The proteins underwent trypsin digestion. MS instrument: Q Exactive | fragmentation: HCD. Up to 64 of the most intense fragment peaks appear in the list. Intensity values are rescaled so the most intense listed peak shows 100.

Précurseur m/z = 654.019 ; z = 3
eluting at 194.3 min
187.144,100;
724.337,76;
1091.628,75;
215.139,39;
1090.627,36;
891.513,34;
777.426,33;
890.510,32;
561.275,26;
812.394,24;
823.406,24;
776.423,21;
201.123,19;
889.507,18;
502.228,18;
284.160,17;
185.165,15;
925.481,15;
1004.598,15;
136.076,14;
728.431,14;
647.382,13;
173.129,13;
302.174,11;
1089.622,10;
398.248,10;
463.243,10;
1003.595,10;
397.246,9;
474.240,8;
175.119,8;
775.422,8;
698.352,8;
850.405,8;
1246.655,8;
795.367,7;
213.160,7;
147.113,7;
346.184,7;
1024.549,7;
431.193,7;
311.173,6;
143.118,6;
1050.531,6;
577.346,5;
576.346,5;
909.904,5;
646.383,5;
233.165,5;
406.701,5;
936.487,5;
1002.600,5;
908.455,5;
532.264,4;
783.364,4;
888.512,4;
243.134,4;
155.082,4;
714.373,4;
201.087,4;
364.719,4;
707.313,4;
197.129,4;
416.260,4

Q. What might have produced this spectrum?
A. LVPGFEAPVNLVYSQGNR
Assignment confidence: very strong
Not ruled out: n/a

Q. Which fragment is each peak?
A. 136.076 imm. Y, 175.119 y1, 185.165 a2, 213.160 b2, 311.173 int PVN, 346.184 y3, 431.193 int PGFE, 474.240 y4, 502.228 int PGFEA, 561.275 y5, 707.313 y6-NH3, 724.337 y6, 823.406 y7, 936.487 y8, 1024.549 b10, 1050.531 y9, 1246.655 y11

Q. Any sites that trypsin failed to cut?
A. There are none.

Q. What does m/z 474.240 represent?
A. m/z 474.240: y4, the last 4 residues (QGNR), charge 1+.

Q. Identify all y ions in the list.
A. y1, y3, y4, y5, y6, y7, y8, y9 and y11.

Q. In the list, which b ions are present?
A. b2 and b10.